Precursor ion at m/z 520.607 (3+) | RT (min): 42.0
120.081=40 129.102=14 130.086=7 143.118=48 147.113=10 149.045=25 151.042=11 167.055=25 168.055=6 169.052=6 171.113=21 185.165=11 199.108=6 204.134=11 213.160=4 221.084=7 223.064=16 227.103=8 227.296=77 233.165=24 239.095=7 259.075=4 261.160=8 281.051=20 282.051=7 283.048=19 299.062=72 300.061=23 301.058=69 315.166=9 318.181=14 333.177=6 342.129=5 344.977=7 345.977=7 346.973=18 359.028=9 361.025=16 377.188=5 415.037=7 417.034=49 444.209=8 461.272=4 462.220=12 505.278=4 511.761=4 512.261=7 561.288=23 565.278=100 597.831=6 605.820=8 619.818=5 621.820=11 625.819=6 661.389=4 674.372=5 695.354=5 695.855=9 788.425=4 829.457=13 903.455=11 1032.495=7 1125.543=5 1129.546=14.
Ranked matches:
1) GLFLPEDENLREK | 0.99
PTMs: none; Formula: C69H110N18O23; Calculated monoisotopic mass: 1558.7991 Da; Matched intensity: 30%; Backbone bonds with an ion: 7 of 12; Precursor neutral mass: 1558.799 Da; Stretches of unproven order: G1-L2, E8-E12
Peak assignments: 120.081 imm F | 129.102 y1-H2O | 130.086 y1-NH3 | 143.118 a2 | 147.113 y1 | 171.113 b2 | 318.181 b3 | 342.129 internal-PED | 565.278 y9^2 | 621.820 y10^2 | 695.354 y11^2 | 788.425 y6 | 903.455 y7 | 1032.495 y8 | 1129.546 y9

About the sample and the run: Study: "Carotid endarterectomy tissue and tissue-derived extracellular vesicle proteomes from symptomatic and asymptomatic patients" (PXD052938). In terms of species, the sample is from Homo sapiens. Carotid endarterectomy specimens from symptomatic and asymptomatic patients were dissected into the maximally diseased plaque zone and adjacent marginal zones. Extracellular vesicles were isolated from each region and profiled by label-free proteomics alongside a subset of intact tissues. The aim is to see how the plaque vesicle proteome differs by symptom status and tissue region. Digestion enzyme: trypsin. Instrument used: Orbitrap Exploris 480. Fragmentation used: HCD.